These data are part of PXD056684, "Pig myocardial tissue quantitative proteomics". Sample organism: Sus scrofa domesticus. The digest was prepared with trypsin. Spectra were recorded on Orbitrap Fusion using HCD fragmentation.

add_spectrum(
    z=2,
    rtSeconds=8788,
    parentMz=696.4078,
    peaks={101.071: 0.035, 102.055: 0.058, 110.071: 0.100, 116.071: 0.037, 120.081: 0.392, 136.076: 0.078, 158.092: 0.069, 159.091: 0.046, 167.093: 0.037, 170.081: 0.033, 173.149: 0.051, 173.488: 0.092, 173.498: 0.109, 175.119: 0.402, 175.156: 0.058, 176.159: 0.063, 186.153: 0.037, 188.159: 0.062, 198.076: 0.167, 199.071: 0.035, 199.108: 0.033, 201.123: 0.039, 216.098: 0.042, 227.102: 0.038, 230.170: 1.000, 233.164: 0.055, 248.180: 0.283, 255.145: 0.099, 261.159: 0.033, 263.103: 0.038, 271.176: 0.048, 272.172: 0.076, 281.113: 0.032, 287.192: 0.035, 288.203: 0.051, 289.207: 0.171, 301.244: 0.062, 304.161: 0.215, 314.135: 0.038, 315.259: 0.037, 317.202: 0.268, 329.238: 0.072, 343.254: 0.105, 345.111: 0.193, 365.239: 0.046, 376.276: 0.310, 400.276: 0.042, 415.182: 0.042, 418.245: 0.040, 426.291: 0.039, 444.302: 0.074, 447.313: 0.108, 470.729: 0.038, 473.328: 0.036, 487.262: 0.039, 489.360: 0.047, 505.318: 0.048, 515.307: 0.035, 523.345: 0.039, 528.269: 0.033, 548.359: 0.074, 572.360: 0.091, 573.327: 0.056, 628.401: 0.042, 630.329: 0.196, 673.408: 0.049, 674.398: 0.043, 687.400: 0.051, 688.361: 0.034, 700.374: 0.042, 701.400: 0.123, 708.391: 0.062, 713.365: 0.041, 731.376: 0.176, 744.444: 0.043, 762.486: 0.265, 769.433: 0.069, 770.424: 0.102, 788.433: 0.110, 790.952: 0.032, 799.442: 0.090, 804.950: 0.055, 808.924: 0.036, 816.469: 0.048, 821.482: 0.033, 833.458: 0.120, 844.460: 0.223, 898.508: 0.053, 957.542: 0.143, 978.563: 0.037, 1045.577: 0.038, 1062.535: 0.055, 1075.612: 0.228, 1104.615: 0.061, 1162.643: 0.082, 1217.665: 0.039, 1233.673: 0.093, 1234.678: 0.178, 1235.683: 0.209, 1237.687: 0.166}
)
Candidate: [TMT6plex]-SPTDTILFIR (0.99)
PTMs: a TMT 6/10/11-plex tag on the N-terminus
Elemental formula: C61[13C]4H107N14[15N]O18
Calculated monoisotopic mass: 1390.8023 Da
Intensity explained: 42%
Bonds covered: 9 of 9
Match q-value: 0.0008
Precursor neutral mass: 1390.801 Da
Order not shown by the fragments: none
Interpreted peaks: F immonium 120.08, y(1)-NH3 158.09, y(1) 175.12, tag ion 230.17, y(2)-NH3 271.18, y(2) 288.20, a(1) 289.21, internal PTD 314.14, b(1) 317.20, internal PTDT 415.18, y(3)-NH3 418.25, b(3) 515.31, internal PTDTI 528.27, y(4) 548.36, b(4) 630.33, precursor-H2O(2+) 687.40, b(5)-H2O 713.37, b(5) 731.38, y(6) 762.49, a(6) 816.47, b(6) 844.46, b(7) 957.54, y(8) 978.56, y(9) 1075.61, b(8) 1104.62